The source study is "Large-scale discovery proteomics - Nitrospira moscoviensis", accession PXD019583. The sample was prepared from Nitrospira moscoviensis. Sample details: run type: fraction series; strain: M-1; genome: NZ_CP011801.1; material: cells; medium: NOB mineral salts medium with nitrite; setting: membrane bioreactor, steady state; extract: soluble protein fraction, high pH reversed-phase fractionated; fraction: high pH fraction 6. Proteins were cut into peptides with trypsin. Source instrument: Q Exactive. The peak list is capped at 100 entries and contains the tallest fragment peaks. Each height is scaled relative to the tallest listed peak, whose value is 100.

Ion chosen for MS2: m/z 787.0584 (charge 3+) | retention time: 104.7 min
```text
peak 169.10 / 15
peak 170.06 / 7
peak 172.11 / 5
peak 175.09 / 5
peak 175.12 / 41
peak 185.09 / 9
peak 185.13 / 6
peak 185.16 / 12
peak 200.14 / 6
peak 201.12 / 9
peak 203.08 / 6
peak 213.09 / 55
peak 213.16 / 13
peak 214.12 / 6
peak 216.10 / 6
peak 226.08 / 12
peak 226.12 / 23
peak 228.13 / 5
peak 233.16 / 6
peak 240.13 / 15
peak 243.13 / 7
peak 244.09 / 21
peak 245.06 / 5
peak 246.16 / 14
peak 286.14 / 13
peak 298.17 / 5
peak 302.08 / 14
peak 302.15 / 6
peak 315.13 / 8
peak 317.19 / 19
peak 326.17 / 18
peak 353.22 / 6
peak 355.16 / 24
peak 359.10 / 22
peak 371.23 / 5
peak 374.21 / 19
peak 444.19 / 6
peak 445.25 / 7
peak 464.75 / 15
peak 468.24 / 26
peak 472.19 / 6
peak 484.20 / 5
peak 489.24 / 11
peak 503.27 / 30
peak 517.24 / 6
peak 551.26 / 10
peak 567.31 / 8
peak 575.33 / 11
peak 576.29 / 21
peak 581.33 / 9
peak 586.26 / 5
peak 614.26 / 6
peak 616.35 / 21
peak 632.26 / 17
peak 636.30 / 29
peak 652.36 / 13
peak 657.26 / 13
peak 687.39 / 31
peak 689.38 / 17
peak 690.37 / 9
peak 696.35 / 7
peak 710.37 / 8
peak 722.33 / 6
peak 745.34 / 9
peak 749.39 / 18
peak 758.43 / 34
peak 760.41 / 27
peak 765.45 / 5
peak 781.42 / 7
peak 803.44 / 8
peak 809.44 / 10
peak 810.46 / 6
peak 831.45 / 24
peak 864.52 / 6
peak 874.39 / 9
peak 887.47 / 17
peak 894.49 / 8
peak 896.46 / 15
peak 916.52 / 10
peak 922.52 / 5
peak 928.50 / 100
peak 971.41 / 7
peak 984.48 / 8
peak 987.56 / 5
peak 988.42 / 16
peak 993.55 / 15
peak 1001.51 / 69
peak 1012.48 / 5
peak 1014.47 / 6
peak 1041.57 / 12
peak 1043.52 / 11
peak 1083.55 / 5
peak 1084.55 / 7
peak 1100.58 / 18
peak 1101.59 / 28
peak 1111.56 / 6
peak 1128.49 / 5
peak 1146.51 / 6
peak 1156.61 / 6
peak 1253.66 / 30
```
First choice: GTPGFSGADLENLVNEAALWAAR (0.99)
Monoisotopic mass: 2358.1604 Da; Share of listed intensity explained: 28%; Cleavages seen: 11 of 22; Neutral mass: 2358.153 Da; Residues the ladder does not order: G1-N12
Interpreted peaks: y1 175.12; y2 246.16; y3 317.19; y4 503.27; y5 616.35; y6 687.39; y7 758.43; y8 887.47; y9 1001.51; y10 1100.58; b12 1146.51; y9-NH3 984.48; y10-NH3 1083.55; y20-H2O 2+ 1043.52; b7-H2O 586.26; b12-H2O 1128.49; a3 228.13; internal SGA 216.10; internal GAD 244.09; internal PGF 302.15; internal NEA 315.13; internal PGFSGA 517.24; y10-NH3 isotope 1084.55
Probable second peptide in the scan: LGDISYWGPEAEFFIFDQAR (3+), giving b3 286.14; y3 374.21; y4 489.24; y5 636.30; y6 749.39; y7 896.46